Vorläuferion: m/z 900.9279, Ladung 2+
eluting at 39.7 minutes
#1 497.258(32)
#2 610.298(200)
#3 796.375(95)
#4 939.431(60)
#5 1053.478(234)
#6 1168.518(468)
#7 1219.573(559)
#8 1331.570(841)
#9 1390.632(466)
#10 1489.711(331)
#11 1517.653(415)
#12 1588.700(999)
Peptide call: VIAWYDNE[Methyl]WGYSQR [0.90]
Precursor error: +8.1 ppm | Share of listed intensity explained: 70% | Measured neutral mass: 1799.841 Da | Order taken from the database: V1-I2, G10-R14
Fragment assignments: 610.298 [y5], 796.375 [y6], 939.431 [y7], 1053.478 [y8], 1168.518 [y9], 1331.570 [y10], 1517.653 [y11], 1588.700 [y12]

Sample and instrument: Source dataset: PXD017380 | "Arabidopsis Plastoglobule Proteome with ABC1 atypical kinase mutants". Sample source (organism): Arabidopsis thaliana. Sample conditions: strain: Col-0; time: 2.5 weeks growth; medium: soil, 16 hour photoperiod. Protease used: trypsin. MS used: Q Exactive.